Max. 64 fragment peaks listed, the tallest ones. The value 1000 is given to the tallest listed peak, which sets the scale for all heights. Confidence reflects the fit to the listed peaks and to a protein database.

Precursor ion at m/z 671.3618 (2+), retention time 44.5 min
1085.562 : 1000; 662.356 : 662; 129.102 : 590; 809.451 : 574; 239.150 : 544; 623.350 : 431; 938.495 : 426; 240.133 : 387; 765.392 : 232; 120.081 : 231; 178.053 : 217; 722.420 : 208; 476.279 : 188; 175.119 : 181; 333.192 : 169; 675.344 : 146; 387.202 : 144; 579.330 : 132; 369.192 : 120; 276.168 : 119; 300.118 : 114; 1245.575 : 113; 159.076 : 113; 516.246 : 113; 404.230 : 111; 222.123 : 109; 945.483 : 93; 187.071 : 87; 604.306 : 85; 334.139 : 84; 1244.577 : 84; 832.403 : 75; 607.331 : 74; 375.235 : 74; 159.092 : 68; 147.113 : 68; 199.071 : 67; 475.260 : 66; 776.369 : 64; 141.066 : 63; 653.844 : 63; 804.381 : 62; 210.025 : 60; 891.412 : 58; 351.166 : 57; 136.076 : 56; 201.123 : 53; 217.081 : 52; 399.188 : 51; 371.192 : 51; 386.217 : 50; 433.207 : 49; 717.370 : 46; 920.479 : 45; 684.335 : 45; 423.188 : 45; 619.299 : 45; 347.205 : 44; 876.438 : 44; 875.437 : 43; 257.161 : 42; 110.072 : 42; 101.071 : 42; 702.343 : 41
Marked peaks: 101.071 a1+, 120.081 imm. F, 175.119 y1+, 199.071 internal Q[+0.9840]S-H2O, 201.123 internal TV, 217.081 internal Q[+0.9840]S, 239.150 b2-H2O+, 240.133 b2-NH3+, 257.161 b2+, 276.168 y2+, 375.235 y3+, 386.217 b3-H2O+, 387.202 b3-NH3+, 404.230 b3+, 476.279 y4+, 516.246 b4-NH3+, 607.331 y10++, 623.350 y5+, 662.356 precursor-H2O++, 702.343 b6-NH3+, 722.420 y6+, 809.451 y7+, 920.479 y8-H2O+, 938.495 y8+, 1085.562 y9+
Ranked matches: {"QKFQ[+0.9840]SVFTVTR": "99%"}
Modified residues: deamidation on Q4; Precursor mass error: +0.1 ppm; Intensity explained: 61%; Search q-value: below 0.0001; Neutral mass: 1340.709 Da; Residues whose order the peaks leave open: none

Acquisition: Sample source (organism): Homo sapiens. Digestion enzyme: trypsin. MS/MS acquired on Q Exactive HF.